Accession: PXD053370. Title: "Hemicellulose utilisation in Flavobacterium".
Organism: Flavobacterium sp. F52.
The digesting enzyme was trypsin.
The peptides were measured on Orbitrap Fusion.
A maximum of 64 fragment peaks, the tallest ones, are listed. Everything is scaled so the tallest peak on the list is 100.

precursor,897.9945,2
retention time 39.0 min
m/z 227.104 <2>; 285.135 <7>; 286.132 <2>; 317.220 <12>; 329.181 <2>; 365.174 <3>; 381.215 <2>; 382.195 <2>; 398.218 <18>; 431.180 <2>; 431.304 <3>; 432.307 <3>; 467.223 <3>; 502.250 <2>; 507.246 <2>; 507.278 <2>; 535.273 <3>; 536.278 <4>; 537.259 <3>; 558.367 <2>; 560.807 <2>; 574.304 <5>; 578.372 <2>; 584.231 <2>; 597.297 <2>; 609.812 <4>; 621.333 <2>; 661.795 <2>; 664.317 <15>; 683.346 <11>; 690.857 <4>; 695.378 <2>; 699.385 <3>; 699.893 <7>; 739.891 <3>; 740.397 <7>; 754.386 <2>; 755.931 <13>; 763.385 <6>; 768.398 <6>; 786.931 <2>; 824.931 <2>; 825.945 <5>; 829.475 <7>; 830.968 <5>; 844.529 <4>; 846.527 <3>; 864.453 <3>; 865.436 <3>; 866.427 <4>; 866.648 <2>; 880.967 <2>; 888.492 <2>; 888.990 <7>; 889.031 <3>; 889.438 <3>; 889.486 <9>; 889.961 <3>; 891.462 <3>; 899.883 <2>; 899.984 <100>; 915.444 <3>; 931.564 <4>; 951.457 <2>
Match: HFIHEVTSPVAFLGLK
Match confidence: 0.99
PTMs: none; Molecular formula: C86H131N21O21; Calculated mass: 1793.9828 Da; Mass error: -4.7 ppm; Share of listed intensity explained: 41%; Bonds covered: 14 of 15; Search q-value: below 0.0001; Protein match: 3-isopropylmalate dehydratase large subunit (leuC, A0AAC9CYC9); Protein positions: 30-45; Precursor neutral mass: 1793.974 Da; Stretches of unproven order: P9-V10
Annotated peaks: y3 at 317.220, y8 at 844.529, y9 at 931.564, y13^2 at 699.385, y14^2 at 755.931, y15^2 at 829.475, b2 at 285.135, b3 at 398.218, b4 at 535.273, b5 at 664.317, b6 at 763.385, b7 at 864.453, b8 at 951.457, b10^2 at 574.304, b11^2 at 609.812, b12^2 at 683.346, b13^2 at 739.891, b14^2 at 768.398, b15^2 at 824.931, b8-18^2 at 467.223, a4 at 507.278, p-18^2 at 888.990, p-17^2 at 889.486